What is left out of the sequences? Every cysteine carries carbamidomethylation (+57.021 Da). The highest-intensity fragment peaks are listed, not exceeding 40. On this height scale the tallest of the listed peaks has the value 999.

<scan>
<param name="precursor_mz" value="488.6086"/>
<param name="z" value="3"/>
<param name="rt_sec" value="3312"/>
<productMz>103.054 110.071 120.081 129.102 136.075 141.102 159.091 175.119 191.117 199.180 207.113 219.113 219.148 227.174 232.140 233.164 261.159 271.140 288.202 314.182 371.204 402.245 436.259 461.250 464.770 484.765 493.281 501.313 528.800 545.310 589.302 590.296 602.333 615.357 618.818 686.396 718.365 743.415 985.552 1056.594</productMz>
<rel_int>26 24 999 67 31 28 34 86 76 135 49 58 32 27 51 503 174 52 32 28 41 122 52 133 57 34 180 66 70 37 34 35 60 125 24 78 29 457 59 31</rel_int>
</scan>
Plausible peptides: {"FLFAK[+114.0429]GANVNLR": "99%"}
Formula: C67H106N20O17
Theoretical neutral mass: 1462.8045 Da
Mass error: -0.3 ppm
Bond coverage: 10 of 11
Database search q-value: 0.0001
From protein: 2-5A-dependent ribonuclease (Rnasel, Q05921)
Species: Mus musculus
Observed mass: 1462.804 Da
Residues the ladder does not order: F1-L2
Marked peaks: 120.081 = immonium F | 175.119 = y(1) | 191.117 = int. FA-CO | 219.113 = int. FA | 233.164 = a(2) | 261.159 = b(2) | 288.202 = y(2) | 314.182 = int. AK[+114.0429] | 371.204 = int. AK[+114.0429]G | 402.245 = y(3) | 461.250 = b(4)-H2O | 484.765 = y(8)-NH3^2 | 493.281 = y(8)^2 | 501.313 = y(4) | 528.800 = y(9)^2 | 602.333 = y(10)^2 | 615.357 = y(5) | 686.396 = y(6) | 743.415 = y(7) | 985.552 = y(8) | 1056.594 = y(9)

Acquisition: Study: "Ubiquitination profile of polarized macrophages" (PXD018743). The sample originates from Mus musculus. Experimental condition: material: macrophages; treatment: interleukin-4; extract: K-ε-GG ubiquitin remnant peptide enrichment. enzyme=trypsin. MS2 spectra: HCD, acquired on Q Exactive.